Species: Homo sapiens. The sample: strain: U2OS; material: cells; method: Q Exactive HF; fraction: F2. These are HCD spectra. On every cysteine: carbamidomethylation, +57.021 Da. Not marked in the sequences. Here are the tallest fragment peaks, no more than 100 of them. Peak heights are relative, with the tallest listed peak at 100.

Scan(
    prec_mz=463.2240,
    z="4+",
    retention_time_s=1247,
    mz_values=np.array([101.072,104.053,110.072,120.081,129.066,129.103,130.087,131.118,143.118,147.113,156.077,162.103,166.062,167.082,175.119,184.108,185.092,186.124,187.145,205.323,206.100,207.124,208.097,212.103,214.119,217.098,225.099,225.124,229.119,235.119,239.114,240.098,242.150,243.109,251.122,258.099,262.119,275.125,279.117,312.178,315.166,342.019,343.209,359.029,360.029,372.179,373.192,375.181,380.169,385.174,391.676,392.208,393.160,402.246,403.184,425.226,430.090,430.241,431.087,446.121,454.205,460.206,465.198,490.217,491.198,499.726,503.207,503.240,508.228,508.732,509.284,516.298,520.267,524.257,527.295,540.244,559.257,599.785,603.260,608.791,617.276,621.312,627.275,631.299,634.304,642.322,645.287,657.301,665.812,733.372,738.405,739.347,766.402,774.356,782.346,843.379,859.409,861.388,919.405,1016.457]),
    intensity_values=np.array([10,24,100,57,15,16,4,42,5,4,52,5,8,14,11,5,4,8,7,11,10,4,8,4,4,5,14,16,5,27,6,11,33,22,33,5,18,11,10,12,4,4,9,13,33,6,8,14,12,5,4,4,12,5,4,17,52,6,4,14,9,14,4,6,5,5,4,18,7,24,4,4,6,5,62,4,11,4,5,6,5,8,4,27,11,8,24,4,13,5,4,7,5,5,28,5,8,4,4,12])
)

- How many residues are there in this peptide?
  It has 15 residues.

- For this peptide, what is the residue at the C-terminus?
  H (histidine).

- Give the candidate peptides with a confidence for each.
  LQMFNVTPHHHQHSH 99%

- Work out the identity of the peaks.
  H immonium	110.072
F immonium	120.081
y1	156.077
int(MF-CO)	251.122
b2	242.150
y6	782.346
int(PH)	235.119
M immonium	104.053
y5	645.287
y8++	508.732
y2	243.109
int(FN)	262.119
b2-NH3	225.124
y7++	460.206
y2-H2O	225.099
y11++	665.812
y3	380.169
int(MFN)	393.160
y8	1016.457
int(HH)	275.125
y9++	559.257
b5	634.304
int(MF)	279.117
Q immonium	101.072
int(NV-CO)	186.124
b3	373.192
y4	508.228
y12++	739.347
int(PHH)	372.179
y10++	608.791
y4-H2O	490.217
b5-NH3	617.276
y4-NH3	491.198
y8-H2O++	499.726
b6	733.372
int(PHHHQH)	774.356
int(HHHQ)	540.244
int(HHQ)	403.184
y7	919.405
int(PH-CO)	207.124
y5-H2O	627.275
int(NV)	214.119
y11-NH3++	657.301
y6++	391.676
int(NVT)	315.166
y10-H2O++	599.785

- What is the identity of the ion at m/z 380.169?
  The peak at m/z 380.169 is y3: the last 3 residues (HSH), charge 1+.

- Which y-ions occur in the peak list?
  y1, y2, y3, y4, y5, y6, y7, y8, y9, y10, y11 and y12.

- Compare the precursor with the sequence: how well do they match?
  The theoretical m/z is 463.2220, which gives an error of +4.2 ppm.